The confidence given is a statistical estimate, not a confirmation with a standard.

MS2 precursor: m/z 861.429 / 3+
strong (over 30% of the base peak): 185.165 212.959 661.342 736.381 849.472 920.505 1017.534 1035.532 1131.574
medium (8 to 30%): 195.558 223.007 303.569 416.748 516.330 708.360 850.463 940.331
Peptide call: VLFRPSDTTNSSNQDALSSNTSLK (prob. 90%)
Formula: C107H176N32O42
Calculated monoisotopic mass: 2581.2620 Da
Precursor neutral mass: 2581.265 Da
Order taken from the database: V1-R4, P5-T9, S11-Q14, S18-K24
Ions assigned: 185.165 a2, 516.330 b4, 736.381 y7, 849.472 y8, 920.505 y9, 1017.534 b9, 1035.532 y10, 1131.574 b10

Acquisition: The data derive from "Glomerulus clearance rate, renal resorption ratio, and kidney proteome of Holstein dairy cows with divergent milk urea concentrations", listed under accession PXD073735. The sample was sourced from Bos taurus. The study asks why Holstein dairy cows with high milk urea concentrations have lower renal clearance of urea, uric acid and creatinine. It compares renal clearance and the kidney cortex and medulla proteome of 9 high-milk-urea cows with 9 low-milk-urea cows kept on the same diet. Experimental condition: strain: German Holstein; material: kidney cortex and medulla; medium: total mixed ration, 15% crude protein. Digestion: trypsin. The peptides were measured on Q Exactive HF.